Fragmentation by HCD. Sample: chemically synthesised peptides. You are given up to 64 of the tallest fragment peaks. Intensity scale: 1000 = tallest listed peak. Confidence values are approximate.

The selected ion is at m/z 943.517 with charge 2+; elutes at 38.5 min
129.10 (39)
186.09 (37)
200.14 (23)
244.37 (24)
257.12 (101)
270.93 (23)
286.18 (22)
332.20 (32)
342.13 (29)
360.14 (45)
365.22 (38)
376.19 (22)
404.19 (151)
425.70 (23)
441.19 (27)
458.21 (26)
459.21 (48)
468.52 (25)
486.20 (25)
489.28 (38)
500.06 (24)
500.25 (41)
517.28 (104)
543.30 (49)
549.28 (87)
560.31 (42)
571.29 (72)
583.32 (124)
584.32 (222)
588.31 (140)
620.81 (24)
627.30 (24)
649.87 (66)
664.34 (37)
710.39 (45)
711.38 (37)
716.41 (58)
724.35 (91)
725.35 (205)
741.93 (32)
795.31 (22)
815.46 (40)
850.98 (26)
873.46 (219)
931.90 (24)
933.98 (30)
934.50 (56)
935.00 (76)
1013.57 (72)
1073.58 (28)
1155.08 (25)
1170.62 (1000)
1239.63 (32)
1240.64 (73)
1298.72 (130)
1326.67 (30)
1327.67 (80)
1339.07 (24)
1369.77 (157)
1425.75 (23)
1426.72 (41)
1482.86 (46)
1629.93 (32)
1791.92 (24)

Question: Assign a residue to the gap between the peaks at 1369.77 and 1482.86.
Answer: A difference of 113.09 is observed; it matches leucine or isoleucine (L/I), residue mass 113.08.

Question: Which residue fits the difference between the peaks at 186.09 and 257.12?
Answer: The match is alanine (A): gap 71.03, residue mass 71.04.

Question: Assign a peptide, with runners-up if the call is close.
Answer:
1. NAAFLAKPSIPQVPNYR: 99%

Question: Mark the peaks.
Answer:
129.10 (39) unknown
186.09 (37) b2
200.14 (23) internal AK
244.37 (24) unknown
257.12 (101) b3
270.93 (23) unknown
286.18 (22) unknown
332.20 (32) internal AFL
342.13 (29) unknown
360.14 (45) unknown
365.22 (38) unknown
376.19 (22) unknown
404.19 (151) b4
425.70 (23) unknown
441.19 (27) unknown
458.21 (26) unknown
459.21 (48) unknown
468.52 (25) unknown
486.20 (25) unknown
489.28 (38) a5
500.06 (24) unknown
500.25 (41) b5-NH3
517.28 (104) b5
543.30 (49) unknown
549.28 (87) y4
560.31 (42) unknown
571.29 (72) b6-NH3
583.32 (124) unknown
584.32 (222) unknown
588.31 (140) b6
620.81 (24) unknown
627.30 (24) unknown
649.87 (66) y11++
664.34 (37) unknown
710.39 (45) unknown
711.38 (37) unknown
716.41 (58) b7
724.35 (91) unknown
725.35 (205) unknown
741.93 (32) y13++
795.31 (22) unknown
815.46 (40) y14++
850.98 (26) y15++
873.46 (219) y7
931.90 (24) unknown
933.98 (30) unknown
934.50 (56) p-H2O++
935.00 (76) p-NH3++
1013.57 (72) b10
1073.58 (28) y9
1155.08 (25) unknown
1170.62 (1000) y10
1239.63 (32) unknown
1240.64 (73) unknown
1298.72 (130) y11
1326.67 (30) unknown
1327.67 (80) unknown
1339.07 (24) unknown
1369.77 (157) y12
1425.75 (23) unknown
1426.72 (41) unknown
1482.86 (46) y13
1629.93 (32) y14
1791.92 (24) unknown

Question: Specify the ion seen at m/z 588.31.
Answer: Peak at m/z 588.31, assigned b6: the first 6 residues (NAAFLA), charge 1+.

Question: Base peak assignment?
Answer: m/z 1170.62 corresponds to y10, i.e. the last 10 residues (PSIPQVPNYR), charge 1+.

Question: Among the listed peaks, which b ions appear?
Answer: b2, b3, b4, b5, b6, b7 and b10.